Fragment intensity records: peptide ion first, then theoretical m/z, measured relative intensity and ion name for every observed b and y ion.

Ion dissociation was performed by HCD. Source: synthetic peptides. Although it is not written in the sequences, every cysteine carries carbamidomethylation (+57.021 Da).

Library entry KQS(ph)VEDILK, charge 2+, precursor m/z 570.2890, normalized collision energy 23
147.113 834 y1
257.161 353 b2
260.197 493 y2
373.281 764 y3
424.159 153 b3
488.308 200 y4
497.236 106 b8(2+)
506.242 341 y8(2+)
617.350 376 y5
652.270 141 b5
716.419 611 y6
767.297 764 b6
880.381 658 b7
883.417 670 y7
993.465 999 b8
1011.476 411 y8

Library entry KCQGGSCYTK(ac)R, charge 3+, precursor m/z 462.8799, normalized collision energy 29
175.119 130 y1
209.099 10 b3(2+)
223.640 70 y3(2+)
237.610 20 b4(2+)
266.121 40 b5(2+)
289.133 50 b2
305.171 90 y4(2+)
309.637 60 b6(2+)
345.224 210 y2
385.187 80 y5(2+)
417.191 50 b3
446.272 969 y3
474.213 50 b4
531.234 170 b5
609.336 999 y4
618.266 190 b6
769.366 170 y5
778.297 140 b7
856.398 20 y6

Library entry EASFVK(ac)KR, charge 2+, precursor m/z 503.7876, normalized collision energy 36
175.119 310 y1
201.087 170 b2
286.698 160 y4(2+)
288.119 60 b3
303.214 260 y2
360.232 280 y5(2+)
403.748 350 y6(2+)
435.187 10 b4
439.266 140 y7(2+)
473.319 939 y3
572.388 999 y4
719.456 460 y5
806.488 739 y6
877.525 80 y7

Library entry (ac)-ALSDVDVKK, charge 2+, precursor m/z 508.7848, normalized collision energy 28
147.113 70 y1
227.139 290 b2
275.208 120 y2
314.171 60 b3
374.276 110 y3
395.719 190 y7(2+)
429.198 60 b4
452.261 619 y8(2+)
489.303 100 y4
528.266 40 b5
588.372 170 y5
643.293 20 b6
703.398 370 y6
790.430 999 y7
903.515 140 y8

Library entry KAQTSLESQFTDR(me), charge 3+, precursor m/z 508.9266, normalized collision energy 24
189.135 60 y1
258.642 10 b5(2+)
276.642 100 y4(2+)
304.162 80 y2
315.184 20 b6(2+)
328.198 40 b3
340.672 50 y5(2+)
379.706 120 b7(2+)
384.188 120 y6(2+)
405.209 519 y3
423.222 90 b8(2+)
429.246 30 b4
487.251 60 b9(2+)
516.278 160 b5
552.278 999 y4
560.785 30 b10(2+)
629.362 400 b6
663.320 90 y11(2+)
680.336 180 y5
758.404 440 b7
767.368 280 y6
845.436 100 b8
896.411 40 y7
973.495 180 b9